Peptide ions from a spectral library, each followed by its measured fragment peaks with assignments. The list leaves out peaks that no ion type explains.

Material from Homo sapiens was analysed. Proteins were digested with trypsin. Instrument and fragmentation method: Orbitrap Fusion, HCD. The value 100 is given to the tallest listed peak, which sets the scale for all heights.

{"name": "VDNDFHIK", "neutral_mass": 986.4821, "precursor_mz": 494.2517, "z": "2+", "mzs": [72.082,84.081,86.097,87.056,88.040,110.072,120.081,129.103,130.087,147.114,187.108,215.103,230.077,251.151,260.197,285.135,345.107,387.201,397.257,400.162,436.203,444.716,514.207,544.326,659.352,728.305,756.375,773.397,870.405,871.402,888.424], "intensities": [100,4,28,4,3,9,10,6,5,9,13,14,2,4,5,3,2,2,9,3,2,3,8,10,6,2,2,16,3,5,30], "ion": ["imm V","imm K-NH3","imm L/I","imm N","imm D","imm H","imm F","y1-H2O","y1-NH3","y1","a2","b2","internal DN","internal HI","y2","internal FH","internal DND","y6++","y3","internal DFH","y7-NH3++","y7++","internal NDFH","y4","y5","b6","y6-NH3","y6","y7-H2O","y7-NH3","y7"]}
Confidence: confident

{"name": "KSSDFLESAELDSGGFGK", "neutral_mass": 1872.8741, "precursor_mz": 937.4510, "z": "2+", "mzs": [129.103,147.113,186.124,204.135,272.089,290.100,351.205,408.226,418.195,437.167,465.247,552.279,565.265,667.301,678.350,780.389,789.368,807.389,894.432,909.438,928.441,928.946,965.459,980.471,1049.494,1067.503,1094.513,1178.541,1196.556,1207.583,1309.638,1322.625,1456.692,1658.747,1659.765,1727.767,1745.812], "intensities": [77,21,14,46,14,26,17,21,40,23,22,86,24,36,40,37,11,32,21,37,41,51,12,39,15,94,21,20,100,16,47,27,26,16,19,11,32], "ion": ["y1-H2O","y1","y2-H2O","y2","internal SSD-H2O","internal SSD","y3","y4","b4","internal SSDF","y5","y6","b5","y7","b6","y8","b7-H2O","b7","b8","y9","precursor-H2O++","precursor-NH3++","b9","y10","y11-H2O","y11","b10","y12-H2O","y12","b11","y13","b12","y14","y16","y16 13C","b17","y17"]}
Confidence: confident

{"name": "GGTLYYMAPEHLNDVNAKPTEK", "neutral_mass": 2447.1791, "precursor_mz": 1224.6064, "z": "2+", "mzs": [216.099,311.174,329.185,456.248,464.254,474.258,492.249,602.353,627.313,637.300,655.311,673.397,768.342,787.441,796.408,831.933,832.431,839.378,857.389,886.503,897.446,954.434,978.984,1001.524,1060.515,1115.571,1151.560,1215.617,1216.093,1220.552,1228.661,1333.638,1365.723,1447.696,1562.706,1573.822,1574.793,1591.814,1645.834,1661.780,1662.840,1775.830,1793.898,1846.865,1956.957,1957.940,1974.932,2120.027], "intensities": [7,8,8,15,8,100,10,11,8,10,8,7,10,11,14,7,8,14,10,19,7,7,11,6,7,13,6,11,28,10,10,11,14,6,17,6,11,99,7,11,43,11,21,12,16,21,52,6], "ion": ["b3","b4-H2O","b4","y4-H2O","a5","y4","b5","y5","a6","b6-H2O","b6","y6","b7-H2O","y7","y14++","y15++","y15++ 13C","b8-H2O","b8","y8","y16++","b9","y17++","y9","y18++","y10","b21++","precursor-H2O++","precursor-NH3++","b11","y11","b12","y12","b13","b14","y14-H2O","y14-NH3","y14","y15-NH3","b15","y15","b16","y16","b17","y17","b18-NH3","b18","y18"]}
Confidence: confident

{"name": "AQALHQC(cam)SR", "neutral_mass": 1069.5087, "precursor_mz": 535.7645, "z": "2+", "mzs": [86.097,101.071,110.072,112.087,172.109,175.120,183.077,200.104,251.151,254.115,262.152,266.127,271.141,313.186,322.190,344.155,356.229,384.224,400.696,422.184,427.701,436.216,450.246,491.239,491.733,493.290,500.245,504.255,521.285,526.755,527.249,532.228,533.215,550.242,649.342,670.277,687.302,783.358,800.386,854.396,871.423], "intensities": [5,2,19,3,5,8,24,74,5,4,7,5,67,3,4,41,4,4,16,18,2,29,3,14,25,6,6,2,8,2,5,4,5,57,4,6,100,2,45,5,81], "ion": ["imm L/I","imm Q","imm H","imm R-NH3","a2","y1","b2-NH3","b2","internal LH","b3-NH3","y2","internal HQ","b3","internal QAL","internal ALH","y5++","a4","b4","y6++","y3","y7-NH3++","y7++","internal QALH","y8-H2O++","y8-NH3++","a5","y8++","b5-NH3","b5","precursor-H2O++","precursor-NH3++","y4-H2O","y4-NH3","y4","b6","y5-NH3","y5","y6-NH3","y6","y7-NH3","y7"]}
Confidence: confident

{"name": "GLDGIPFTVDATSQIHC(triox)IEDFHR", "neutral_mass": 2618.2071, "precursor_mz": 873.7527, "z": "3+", "mzs": [217.135,245.129,258.147,286.142,312.181,328.167,343.164,346.179,428.253,456.248,459.249,560.277,574.274,685.312,703.318,816.403,909.923,960.433,967.397,1073.500,1082.499,1104.453,1217.560,1432.649,1533.680,1604.723,1719.748], "intensities": [18,12,11,29,32,9,69,20,79,17,63,17,49,9,100,27,12,11,47,19,83,36,16,14,10,12,11], "ion": ["internal PF-CO","internal PF","a3","b3","y2","internal PFT-H2O","b4","internal PFT","a5","b5","y3","internal PFTVD","y4","y5-H2O","y5","y6","y15++","y16++","y7","y18-H2O++","y18++","y8","y9","y11","y12","y13","y14"]}
Confidence: fairly confident